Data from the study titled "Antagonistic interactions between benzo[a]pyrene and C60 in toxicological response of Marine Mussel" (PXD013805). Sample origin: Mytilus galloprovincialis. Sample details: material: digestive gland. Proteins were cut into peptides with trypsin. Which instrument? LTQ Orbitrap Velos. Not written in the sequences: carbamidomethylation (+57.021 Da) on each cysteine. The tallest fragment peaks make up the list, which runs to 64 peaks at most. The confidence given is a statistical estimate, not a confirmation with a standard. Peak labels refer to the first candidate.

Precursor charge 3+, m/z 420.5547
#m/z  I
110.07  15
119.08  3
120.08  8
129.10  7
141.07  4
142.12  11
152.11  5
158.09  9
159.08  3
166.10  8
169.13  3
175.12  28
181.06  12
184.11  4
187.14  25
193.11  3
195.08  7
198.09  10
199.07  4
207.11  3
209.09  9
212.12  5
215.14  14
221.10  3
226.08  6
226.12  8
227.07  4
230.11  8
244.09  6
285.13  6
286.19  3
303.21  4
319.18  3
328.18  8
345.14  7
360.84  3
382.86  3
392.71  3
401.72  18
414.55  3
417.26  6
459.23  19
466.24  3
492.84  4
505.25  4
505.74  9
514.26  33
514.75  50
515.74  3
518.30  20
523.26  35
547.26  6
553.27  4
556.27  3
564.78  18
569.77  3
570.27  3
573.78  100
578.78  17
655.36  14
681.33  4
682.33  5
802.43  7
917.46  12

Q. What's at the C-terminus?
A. Arginine (R).

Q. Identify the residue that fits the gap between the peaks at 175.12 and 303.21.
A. It works out to 128.09, which fits lysine (K) (residue mass 128.09).

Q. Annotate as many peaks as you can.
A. 175.12 -> y1 +R, 303.21 -> y2 +K, 417.26 -> y3 +N, 518.30 -> y4 +T, 655.36 -> y5 +H, 328.18 -> y5++, 802.43 -> y6 +F, 401.72 -> y6++, 917.46 -> y7 +D, 459.23 -> y7++, 523.26 -> y8++ +Q, 573.78 -> y9++ +T, 382.86 -> y9+++, 215.14 -> b2 +LT, 158.09 -> y1-NH3, 286.19 -> y2-NH3, 319.18 -> y5-H2O++, 392.71 -> y6-H2O++, 514.26 -> y8-H2O++, 514.75 -> y8-NH3++, 564.78 -> y9-H2O++, 187.14 -> a2, 414.55 -> precursor-H2O+++, 230.11 -> internal TQ, 244.09 -> internal QD, 285.13 -> internal FH, 345.14 -> internal TQD, 110.07 -> imm. H, 120.08 -> imm. F

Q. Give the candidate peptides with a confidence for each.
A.
  LTQDFHTNKR, 0.99